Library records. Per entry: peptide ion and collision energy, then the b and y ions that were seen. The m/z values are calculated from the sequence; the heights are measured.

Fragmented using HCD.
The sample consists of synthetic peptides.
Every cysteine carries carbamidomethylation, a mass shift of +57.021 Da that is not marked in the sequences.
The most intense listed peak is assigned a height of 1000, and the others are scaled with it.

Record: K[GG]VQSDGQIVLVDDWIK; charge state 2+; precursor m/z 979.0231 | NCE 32
productMz: 147.113, int: 400, assignment: y1
productMz: 260.197, int: 270, assignment: y2
productMz: 342.214, int: 590, assignment: b2
productMz: 446.276, int: 450, assignment: y3
productMz: 470.272, int: 560, assignment: b3
productMz: 561.303, int: 460, assignment: y4
productMz: 672.331, int: 170, assignment: b5
productMz: 676.330, int: 890, assignment: y5
productMz: 729.353, int: 120, assignment: b6
productMz: 775.398, int: 570, assignment: y6
productMz: 857.411, int: 260, assignment: b7
productMz: 888.483, int: 950, assignment: y7
productMz: 970.495, int: 450, assignment: b8
productMz: 987.551, int: 1000, assignment: y8
productMz: 1069.564, int: 380, assignment: b9
productMz: 1100.635, int: 450, assignment: y9
productMz: 1182.648, int: 240, assignment: b10
productMz: 1281.716, int: 160, assignment: b11
productMz: 1285.715, int: 510, assignment: y11
productMz: 1400.742, int: 400, assignment: y12
productMz: 1487.774, int: 700, assignment: y13
productMz: 1615.833, int: 470, assignment: y14
productMz: 1714.901, int: 160, assignment: y15

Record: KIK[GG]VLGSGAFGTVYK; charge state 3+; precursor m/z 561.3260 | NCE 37
productMz: 147.113, int: 340, assignment: y1
productMz: 242.186, int: 80, assignment: b2
productMz: 242.666, int: 30, assignment: b3^2
productMz: 310.176, int: 1000, assignment: y2
productMz: 357.695, int: 80, assignment: y6^2
productMz: 393.213, int: 30, assignment: y7^2
productMz: 409.245, int: 240, assignment: y3
productMz: 484.324, int: 280, assignment: b3
productMz: 510.292, int: 210, assignment: y4
productMz: 567.314, int: 1000, assignment: y5
productMz: 583.393, int: 570, assignment: b4
productMz: 696.477, int: 140, assignment: b5
productMz: 714.382, int: 790, assignment: y6
productMz: 753.498, int: 130, assignment: b6
productMz: 785.419, int: 200, assignment: y7
productMz: 840.530, int: 50, assignment: b7
productMz: 842.441, int: 330, assignment: y8
productMz: 897.552, int: 90, assignment: b8
productMz: 929.473, int: 90, assignment: y9
productMz: 968.589, int: 60, assignment: b9
productMz: 986.494, int: 310, assignment: y10
productMz: 1099.578, int: 50, assignment: y11

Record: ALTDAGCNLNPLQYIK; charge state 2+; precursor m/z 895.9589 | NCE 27
productMz: 147.113, int: 200, assignment: y1
productMz: 185.128, int: 270, assignment: b2
productMz: 260.197, int: 190, assignment: y2
productMz: 286.176, int: 100, assignment: b3
productMz: 401.203, int: 140, assignment: b4
productMz: 423.260, int: 450, assignment: y3
productMz: 472.240, int: 170, assignment: b5
productMz: 529.262, int: 60, assignment: b6
productMz: 551.319, int: 230, assignment: y4
productMz: 631.832, int: 20, assignment: y10^2
productMz: 660.342, int: 20, assignment: y11^2
productMz: 664.403, int: 50, assignment: y5
productMz: 689.292, int: 60, assignment: b7
productMz: 695.861, int: 40, assignment: y12^2
productMz: 753.375, int: 30, assignment: y13^2
productMz: 761.456, int: 1000, assignment: y6
productMz: 803.335, int: 70, assignment: b8
productMz: 803.898, int: 170, assignment: y14^2
productMz: 860.440, int: 20, assignment: y15^2
productMz: 875.499, int: 640, assignment: y7
productMz: 916.419, int: 160, assignment: b9
productMz: 988.583, int: 240, assignment: y8
productMz: 1030.462, int: 170, assignment: b10
productMz: 1102.625, int: 310, assignment: y9
productMz: 1127.515, int: 10, assignment: b11
productMz: 1240.599, int: 40, assignment: b12
productMz: 1262.656, int: 220, assignment: y10
productMz: 1319.678, int: 630, assignment: y11
productMz: 1368.658, int: 50, assignment: b13
productMz: 1390.715, int: 190, assignment: y12
productMz: 1505.742, int: 130, assignment: y13
productMz: 1531.721, int: 30, assignment: b14
productMz: 1606.789, int: 80, assignment: y14
productMz: 1644.805, int: 20, assignment: b15

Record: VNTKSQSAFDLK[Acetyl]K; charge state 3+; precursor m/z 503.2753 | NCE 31
productMz: 147.113, int: 170, assignment: y1
productMz: 214.119, int: 260, assignment: b2
productMz: 315.166, int: 60, assignment: b3
productMz: 317.218, int: 490, assignment: y2
productMz: 346.703, int: 130, assignment: y5^2
productMz: 373.196, int: 40, assignment: b7^2
productMz: 430.302, int: 520, assignment: y3
productMz: 530.293, int: 30, assignment: b5
productMz: 533.282, int: 20, assignment: y9^2
productMz: 545.329, int: 710, assignment: y4
productMz: 597.330, int: 340, assignment: y10^2
productMz: 647.854, int: 590, assignment: y11^2
productMz: 658.352, int: 50, assignment: b6
productMz: 692.398, int: 1000, assignment: y5
productMz: 704.875, int: 880, assignment: y12^2
productMz: 745.384, int: 110, assignment: b7
productMz: 763.435, int: 280, assignment: y6
productMz: 816.421, int: 60, assignment: b8
productMz: 850.467, int: 310, assignment: y7
productMz: 978.525, int: 110, assignment: y8
productMz: 1065.557, int: 580, assignment: y9
productMz: 1193.652, int: 50, assignment: y10